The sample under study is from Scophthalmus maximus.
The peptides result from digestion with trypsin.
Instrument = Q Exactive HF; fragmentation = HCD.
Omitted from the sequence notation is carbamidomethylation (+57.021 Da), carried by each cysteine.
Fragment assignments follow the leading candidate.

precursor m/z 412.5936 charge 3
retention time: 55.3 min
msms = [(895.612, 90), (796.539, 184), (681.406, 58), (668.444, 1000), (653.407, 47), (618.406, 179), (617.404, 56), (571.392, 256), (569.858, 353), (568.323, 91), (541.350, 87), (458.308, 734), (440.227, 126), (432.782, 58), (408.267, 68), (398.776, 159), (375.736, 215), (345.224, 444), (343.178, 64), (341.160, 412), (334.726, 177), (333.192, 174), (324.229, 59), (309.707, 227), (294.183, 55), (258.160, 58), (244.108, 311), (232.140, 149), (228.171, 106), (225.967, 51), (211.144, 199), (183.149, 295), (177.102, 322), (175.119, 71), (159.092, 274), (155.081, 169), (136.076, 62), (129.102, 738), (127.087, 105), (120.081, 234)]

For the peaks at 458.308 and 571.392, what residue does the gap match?
Observed difference: 113.084. Matching residue: leucine or isoleucine (L/I). Residue mass: 113.084.

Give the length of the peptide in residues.
Its length is 11 residues.

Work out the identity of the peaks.
- a2, 127.087
- b2, 155.081
- imm. W, 159.092
- y1, 175.119
- internal PI-CO, 183.149
- internal PI, 211.144
- internal VK, 228.171
- y2, 232.140
- internal GW, 244.108
- internal PII, 324.229
- b6++, 333.192
- y6++, 334.726
- b3, 341.160
- internal GWV, 343.178
- y3, 345.224
- y7++, 398.776
- b4, 440.227
- y4, 458.308
- y9++, 541.350
- b5, 568.323
- y10++, 569.858
- y5, 571.392
- y6, 668.444
- y7, 796.539
- y8, 895.612

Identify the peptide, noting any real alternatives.
PGWVKPIIIGR
Estimated probability: 0.99

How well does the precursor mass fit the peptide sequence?
m/z (calc) = 412.5923; error = +3.2 ppm.

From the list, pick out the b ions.
b2, b3, b4, b5 and b6.

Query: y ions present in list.
y1, y2, y3, y4, y5, y6, y7, y8, y9 and y10.